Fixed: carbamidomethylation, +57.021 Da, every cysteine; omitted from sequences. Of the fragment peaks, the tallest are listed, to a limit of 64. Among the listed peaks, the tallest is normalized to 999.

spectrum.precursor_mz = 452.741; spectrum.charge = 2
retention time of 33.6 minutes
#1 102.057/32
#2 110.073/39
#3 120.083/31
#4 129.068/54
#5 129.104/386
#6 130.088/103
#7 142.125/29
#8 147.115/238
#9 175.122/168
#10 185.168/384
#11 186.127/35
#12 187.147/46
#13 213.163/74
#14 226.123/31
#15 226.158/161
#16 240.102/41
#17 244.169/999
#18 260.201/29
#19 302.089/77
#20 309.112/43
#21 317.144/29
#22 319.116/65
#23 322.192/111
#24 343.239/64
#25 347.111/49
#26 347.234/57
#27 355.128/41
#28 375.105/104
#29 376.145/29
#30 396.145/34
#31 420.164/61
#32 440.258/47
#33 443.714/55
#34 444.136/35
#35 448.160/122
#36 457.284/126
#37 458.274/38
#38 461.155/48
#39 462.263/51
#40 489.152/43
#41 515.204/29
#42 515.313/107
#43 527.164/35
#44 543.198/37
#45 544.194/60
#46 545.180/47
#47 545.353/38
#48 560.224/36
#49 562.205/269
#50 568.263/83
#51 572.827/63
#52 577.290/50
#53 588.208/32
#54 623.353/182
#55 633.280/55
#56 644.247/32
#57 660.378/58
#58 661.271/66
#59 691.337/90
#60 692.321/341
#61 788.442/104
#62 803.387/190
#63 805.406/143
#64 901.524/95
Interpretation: VLN(+0.98)DDSLK - 0.99
Calculated mass: 903.4549 Da
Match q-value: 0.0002
Organism: Brochothrix thermosphacta
Measured neutral mass: 903.467 Da
Stretches of unproven order: none
Peak labels: 129.104 is y1-H2O+ | 130.088 is y1-NH3+ | 147.115 is y1+ | 185.168 is a2+ | 213.163 is b2+ | 260.201 is y2+ | 347.234 is y3+ | 462.263 is y4+ | 577.290 is y5+ | 692.321 is y6+ | 805.406 is y7+

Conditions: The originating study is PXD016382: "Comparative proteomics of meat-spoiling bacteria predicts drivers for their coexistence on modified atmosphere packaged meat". Five meat-spoiling bacteria (Brochothrix thermosphacta and four lactic acid bacteria of the genera Carnobacterium and Leuconostoc) were grown in a meat simulation medium under constant aeration with air, 100% N2, 30% CO2/70% O2 or 30% CO2/70% N2. The study asks how oxygen and carbon dioxide reshape each species' proteome, using label-free quantitative proteomics of exponential-phase cells from triplicate cultures. Sample conditions: material: bacterial cells; medium: meat simulation medium; time: exponential growth phase. Digestion was done with trypsin. How were the spectra acquired? On Q Exactive HF-X, using HCD.